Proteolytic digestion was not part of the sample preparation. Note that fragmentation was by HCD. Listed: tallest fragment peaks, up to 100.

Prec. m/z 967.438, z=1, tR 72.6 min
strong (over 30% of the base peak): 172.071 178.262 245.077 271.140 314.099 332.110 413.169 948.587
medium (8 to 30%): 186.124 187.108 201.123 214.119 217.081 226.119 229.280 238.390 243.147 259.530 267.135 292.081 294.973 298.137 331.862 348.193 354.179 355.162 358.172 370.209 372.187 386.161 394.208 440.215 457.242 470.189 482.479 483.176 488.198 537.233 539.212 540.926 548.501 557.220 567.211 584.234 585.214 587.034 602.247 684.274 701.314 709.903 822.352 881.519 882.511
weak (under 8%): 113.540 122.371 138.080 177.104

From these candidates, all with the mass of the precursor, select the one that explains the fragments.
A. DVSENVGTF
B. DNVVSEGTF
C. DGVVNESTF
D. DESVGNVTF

Candidate D.

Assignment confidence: 99%
Fragment assignments:
217.08,a2
245.08,b2
267.14,y2
271.14,int. VGN
332.11,b3
348.19,y3-H2O
358.17,int. SVGN
370.21,int. VGNV
372.19,int. GNVT
413.17,b4-H2O
470.19,b5-H2O
488.20,b5
584.23,b6-H2O
585.21,b6-NH3
602.25,b6
701.31,b7